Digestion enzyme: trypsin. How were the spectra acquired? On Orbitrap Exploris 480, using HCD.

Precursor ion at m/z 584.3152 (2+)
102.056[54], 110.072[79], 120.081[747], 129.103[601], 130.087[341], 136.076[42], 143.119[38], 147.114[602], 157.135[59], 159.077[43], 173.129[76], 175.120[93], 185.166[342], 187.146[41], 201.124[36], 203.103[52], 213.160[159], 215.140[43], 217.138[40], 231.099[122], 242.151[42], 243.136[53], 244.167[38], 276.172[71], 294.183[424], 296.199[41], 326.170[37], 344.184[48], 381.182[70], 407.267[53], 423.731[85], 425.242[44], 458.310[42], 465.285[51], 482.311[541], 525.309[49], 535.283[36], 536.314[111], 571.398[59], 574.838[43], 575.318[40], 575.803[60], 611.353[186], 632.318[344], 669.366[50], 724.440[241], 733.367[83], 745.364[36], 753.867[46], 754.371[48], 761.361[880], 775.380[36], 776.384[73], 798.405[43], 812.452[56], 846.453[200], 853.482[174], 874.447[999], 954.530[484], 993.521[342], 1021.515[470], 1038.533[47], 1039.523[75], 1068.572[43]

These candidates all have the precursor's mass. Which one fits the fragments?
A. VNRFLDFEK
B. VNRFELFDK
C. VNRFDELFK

C, VNRFDELFK.

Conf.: 0.99
Ion assignments:
Imm-E: 102.056
Imm-F: 120.081
y1-H2O: 129.103
y1-NH3: 130.087
y1: 147.114
internal EL-CO: 215.140
internal EL: 243.136
y2-H2O: 276.172
y2: 294.183
y5^2+: 326.170
b6^2+: 381.182
y3: 407.267
y4: 536.314
p-NH3^2+: 575.803
b5: 632.318
a6: 733.367
b6: 761.361
y6: 798.405
a7: 846.453
b7: 874.447
a8: 993.521
b8: 1021.515
Probable co-eluting peptide: VLTELEPPIR, 2+, precursor 583.85. Ions: y1 175.120, b2 213.160, y4 482.311, y5 611.353, y6 724.440, y7 853.482, y8 954.530